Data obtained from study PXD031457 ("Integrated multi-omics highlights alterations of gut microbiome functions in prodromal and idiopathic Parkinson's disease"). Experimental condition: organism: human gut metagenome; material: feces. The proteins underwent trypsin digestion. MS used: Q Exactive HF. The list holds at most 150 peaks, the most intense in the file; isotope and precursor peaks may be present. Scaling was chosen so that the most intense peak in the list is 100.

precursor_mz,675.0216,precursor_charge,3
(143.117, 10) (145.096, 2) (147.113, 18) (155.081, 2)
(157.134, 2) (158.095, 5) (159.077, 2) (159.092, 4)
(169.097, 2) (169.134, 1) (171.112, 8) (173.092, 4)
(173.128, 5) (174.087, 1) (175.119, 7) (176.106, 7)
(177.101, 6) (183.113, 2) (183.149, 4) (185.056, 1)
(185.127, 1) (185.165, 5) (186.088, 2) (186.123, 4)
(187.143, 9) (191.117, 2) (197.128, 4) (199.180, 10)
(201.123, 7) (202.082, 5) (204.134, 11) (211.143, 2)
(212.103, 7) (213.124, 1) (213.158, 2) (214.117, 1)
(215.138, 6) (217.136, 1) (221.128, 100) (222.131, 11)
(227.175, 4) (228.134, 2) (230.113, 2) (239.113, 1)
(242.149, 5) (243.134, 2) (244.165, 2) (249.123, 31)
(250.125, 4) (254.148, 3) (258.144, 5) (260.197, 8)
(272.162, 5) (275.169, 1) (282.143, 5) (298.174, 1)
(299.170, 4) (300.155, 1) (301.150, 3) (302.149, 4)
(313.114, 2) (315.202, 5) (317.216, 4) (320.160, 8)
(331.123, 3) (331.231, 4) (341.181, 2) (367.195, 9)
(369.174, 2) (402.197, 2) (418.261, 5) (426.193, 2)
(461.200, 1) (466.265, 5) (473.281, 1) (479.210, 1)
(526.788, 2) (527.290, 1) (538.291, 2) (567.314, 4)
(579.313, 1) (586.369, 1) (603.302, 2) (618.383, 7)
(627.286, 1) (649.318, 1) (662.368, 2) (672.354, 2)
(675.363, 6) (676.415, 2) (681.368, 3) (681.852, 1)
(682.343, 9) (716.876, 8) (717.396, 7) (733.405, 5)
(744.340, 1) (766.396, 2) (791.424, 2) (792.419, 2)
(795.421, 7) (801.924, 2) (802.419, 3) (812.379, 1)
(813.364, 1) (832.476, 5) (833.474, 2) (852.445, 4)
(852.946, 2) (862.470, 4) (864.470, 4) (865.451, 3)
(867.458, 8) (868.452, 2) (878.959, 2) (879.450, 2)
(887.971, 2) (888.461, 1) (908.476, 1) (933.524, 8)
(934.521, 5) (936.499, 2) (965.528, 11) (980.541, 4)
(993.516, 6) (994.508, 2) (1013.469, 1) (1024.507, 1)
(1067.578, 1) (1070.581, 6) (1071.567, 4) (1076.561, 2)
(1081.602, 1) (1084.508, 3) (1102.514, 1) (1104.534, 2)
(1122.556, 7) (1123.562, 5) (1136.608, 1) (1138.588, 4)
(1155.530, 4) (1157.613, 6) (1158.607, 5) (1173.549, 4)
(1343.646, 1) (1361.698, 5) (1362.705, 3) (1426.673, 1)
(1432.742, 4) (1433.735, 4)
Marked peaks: GI-CO internal = 143.117, AT-CO internal = 145.096, y1 = 147.113, AT-H2O internal = 155.081, IA-CO internal = 157.134, TG internal = 159.077, GI internal = 171.112, AT internal = 173.092, IA internal = 185.127, y4-NH3^2 = 201.123, ATG-H2O internal = 212.103, a2 = 221.128, a2 M+1 = 222.131, ATG internal = 230.113, HT internal = 239.113, GIA internal = 242.149, b2 = 249.123, b2 M+1 = 250.125, TGI-H2O internal = 254.148, y2 = 260.197, TGI internal = 272.162, GIAG internal = 299.170, b3-H2O = 302.149, b3 = 320.160, y3 = 331.231, y4 = 418.261, y10-H2O^2 = 526.788, y10-H2O^2 M+1 = 527.290, y11^2 = 579.313, y6 = 618.383, y13-H2O^2 = 672.354, y14^2 = 716.876, y7 = 733.405, y16^2 = 801.924, y8 = 832.476, y8 M+1 = 833.474, y17^2 = 852.445, y17^2 M+1 = 852.946, y18-H2O^2 = 878.959, y18-NH3^2 = 879.450, y18^2 = 887.971, y9 = 933.524, y9 M+1 = 934.521, y10 = 1070.581, y11 = 1157.613, y11 M+1 = 1158.607, b12-H2O = 1173.549, y13 = 1361.698, y13 M+1 = 1362.705, y14 = 1432.742, y14 M+1 = 1433.735
Candidate: TFATGIAGFSHTVDSLSAIK [0.99]
Monoisotopic mass: 2022.0422 Da
Backbone bonds with an ion: 15 of 19
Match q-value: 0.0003